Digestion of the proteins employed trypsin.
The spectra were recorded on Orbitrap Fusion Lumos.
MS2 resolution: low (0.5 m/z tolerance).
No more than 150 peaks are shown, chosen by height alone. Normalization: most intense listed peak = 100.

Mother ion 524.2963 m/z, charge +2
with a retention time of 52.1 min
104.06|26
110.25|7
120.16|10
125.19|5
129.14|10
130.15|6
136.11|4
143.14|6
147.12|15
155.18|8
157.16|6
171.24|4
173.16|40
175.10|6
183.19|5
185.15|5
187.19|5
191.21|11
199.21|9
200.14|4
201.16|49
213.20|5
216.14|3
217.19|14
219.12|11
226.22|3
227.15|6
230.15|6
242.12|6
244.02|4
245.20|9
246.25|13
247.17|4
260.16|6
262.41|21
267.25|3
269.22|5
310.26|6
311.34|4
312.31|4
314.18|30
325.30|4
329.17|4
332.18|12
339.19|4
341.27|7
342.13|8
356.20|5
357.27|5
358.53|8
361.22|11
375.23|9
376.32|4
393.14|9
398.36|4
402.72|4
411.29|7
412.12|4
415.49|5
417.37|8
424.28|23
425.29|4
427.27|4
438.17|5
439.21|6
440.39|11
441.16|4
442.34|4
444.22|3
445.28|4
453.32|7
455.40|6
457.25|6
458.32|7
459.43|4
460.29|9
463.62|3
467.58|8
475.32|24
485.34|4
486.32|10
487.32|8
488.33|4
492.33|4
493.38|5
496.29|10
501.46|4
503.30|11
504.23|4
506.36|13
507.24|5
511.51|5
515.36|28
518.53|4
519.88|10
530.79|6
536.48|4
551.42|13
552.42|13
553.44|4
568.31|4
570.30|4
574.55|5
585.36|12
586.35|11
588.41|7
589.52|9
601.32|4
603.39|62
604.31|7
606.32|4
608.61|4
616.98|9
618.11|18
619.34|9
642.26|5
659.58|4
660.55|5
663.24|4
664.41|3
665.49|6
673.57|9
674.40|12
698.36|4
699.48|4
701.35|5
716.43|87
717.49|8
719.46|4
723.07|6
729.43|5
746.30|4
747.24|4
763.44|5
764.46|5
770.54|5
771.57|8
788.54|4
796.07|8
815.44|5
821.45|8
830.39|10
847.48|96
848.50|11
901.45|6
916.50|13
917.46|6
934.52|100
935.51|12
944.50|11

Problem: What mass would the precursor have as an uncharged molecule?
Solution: The m/z less the proton mass (1.00728), all multiplied by 2, is 1046.578 Da.

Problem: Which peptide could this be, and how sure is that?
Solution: LSMLQNTIK, 99%

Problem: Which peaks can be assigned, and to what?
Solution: 104.06 -> imm(M), 129.14 -> y1-H2O, 147.12 -> y1, 173.16 -> a2, 183.19 -> b2-H2O, 201.16 -> b2, 260.16 -> y2, 314.18 -> b3-H2O, 332.18 -> b3, 361.22 -> y3, 424.28 -> y7++, 427.27 -> b4-H2O, 445.28 -> b4, 457.25 -> y4-H2O, 458.32 -> y4-NH3, 475.32 -> y4, 515.36 -> precursor-H2O++, 585.36 -> y5-H2O, 603.39 -> y5, 604.31 -> y5 iso1, 716.43 -> y6, 717.49 -> y6 iso1, 847.48 -> y7, 848.50 -> y7 iso1, 901.45 -> b8, 916.50 -> y8-H2O, 934.52 -> y8, 935.51 -> y8 iso1

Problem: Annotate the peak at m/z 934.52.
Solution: mz=934.52; ion=y8; description=the last 8 residues (SMLQNTIK), charge 1+